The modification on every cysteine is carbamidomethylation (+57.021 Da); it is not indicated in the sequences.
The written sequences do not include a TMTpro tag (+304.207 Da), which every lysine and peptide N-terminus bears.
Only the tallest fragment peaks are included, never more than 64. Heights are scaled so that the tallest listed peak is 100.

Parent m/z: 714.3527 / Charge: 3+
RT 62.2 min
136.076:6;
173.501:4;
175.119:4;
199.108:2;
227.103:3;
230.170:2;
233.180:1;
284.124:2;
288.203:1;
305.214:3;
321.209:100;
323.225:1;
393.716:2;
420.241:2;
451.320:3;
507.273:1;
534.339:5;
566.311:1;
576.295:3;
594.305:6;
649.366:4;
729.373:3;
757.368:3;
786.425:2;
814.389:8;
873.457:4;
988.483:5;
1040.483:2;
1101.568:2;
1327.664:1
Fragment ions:
- 136.076: Y immonium
- 175.119: y1
- 284.124: int GPE
- 288.203: y2
- 305.214: intact tag
- 393.716: y6²⁺
- 420.241: b1
- 507.273: b2
- 534.339: y4
- 566.311: a3
- 576.295: b3-H2O
- 594.305: b3
- 649.366: y5
- 729.373: a4
- 757.368: b4
- 786.425: y6
- 814.389: b5
- 873.457: y7
- 988.483: y8
- 1040.483: b7
- 1101.568: y9
- 1327.664: y11
Peptide: DSSYGPEIDSHDFVLR
Estimated confidence: confident, 99%
Competing matches: nothing close
Molecular formula: C88[13C]7H142N22[15N]2O32; Monoisotopic mass: 2140.0398 Da; Precursor mass error: -1.6 ppm; Matched intensity: 37%; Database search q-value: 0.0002; Species: Rattus norvegicus; Neutral mass: 2140.036 Da; Order not fixed by the main ion series: P6-E7, F13-V14

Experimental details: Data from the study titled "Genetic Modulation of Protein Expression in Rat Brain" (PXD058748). The sample was taken from Rattus norvegicus. Experimental condition: material: whole brain. Peptides were produced with trypsin as the protease. Which instrument and fragmentation? Orbitrap Fusion and HCD.